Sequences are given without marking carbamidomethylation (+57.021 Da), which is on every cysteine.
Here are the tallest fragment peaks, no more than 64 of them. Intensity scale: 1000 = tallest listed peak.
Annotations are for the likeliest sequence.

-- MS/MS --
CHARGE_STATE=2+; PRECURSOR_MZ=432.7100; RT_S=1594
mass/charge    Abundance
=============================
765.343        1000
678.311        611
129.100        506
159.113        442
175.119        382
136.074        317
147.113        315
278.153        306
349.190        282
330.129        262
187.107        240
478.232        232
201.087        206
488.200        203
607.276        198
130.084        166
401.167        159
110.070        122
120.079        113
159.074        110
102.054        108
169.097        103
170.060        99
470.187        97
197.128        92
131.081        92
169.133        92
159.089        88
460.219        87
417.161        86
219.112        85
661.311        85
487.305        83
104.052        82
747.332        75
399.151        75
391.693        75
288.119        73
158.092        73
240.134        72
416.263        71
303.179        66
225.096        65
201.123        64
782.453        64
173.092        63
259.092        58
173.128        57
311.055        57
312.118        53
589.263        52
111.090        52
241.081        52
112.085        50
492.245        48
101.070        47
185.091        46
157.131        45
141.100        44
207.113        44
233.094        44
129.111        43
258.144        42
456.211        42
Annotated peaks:
y7	765.343
y6	678.311
y1-H2O	129.100
a2	159.113
y1	147.113
y2	278.153
y3	349.190
int AEE	330.129
b2	187.107
y4	478.232
int AE	201.087
y5	607.276
y1-NH3	130.084
int AEEA	401.167
int SA	159.074
immonium E	102.054
b2-H2O	169.097
int SA-CO	131.081
y4-H2O	460.219
int SAEE	417.161
immonium M	104.052
y7-H2O	747.332
int SAE	288.119
b3-H2O	240.134
int AE-CO	173.092
int EE	259.092
int AEE-H2O	312.118
y5-H2O	589.263
int EE-H2O	241.081
b3	258.144
Possible sequences:
1. VSAEEAMK	confident
Modifications: none
Elemental formula: C35H61N9O14S
Error: -0.5 ppm
Share of listed intensity explained: 67%
From protein: Cyclin-dependent kinase 17 (CDK17, Q00537)
Protein's organism: Homo sapiens
Order taken from the database: none

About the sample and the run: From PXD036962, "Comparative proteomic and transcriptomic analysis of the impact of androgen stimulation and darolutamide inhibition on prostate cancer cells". The sample originates from Homo sapiens. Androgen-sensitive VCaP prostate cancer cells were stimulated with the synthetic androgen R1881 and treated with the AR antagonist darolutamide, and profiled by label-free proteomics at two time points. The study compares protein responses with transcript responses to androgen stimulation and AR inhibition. Sample conditions: strain: VCaP; material: prostate cancer cell line. Cleaved with trypsin. Spectra were recorded on Q Exactive Plus using HCD fragmentation.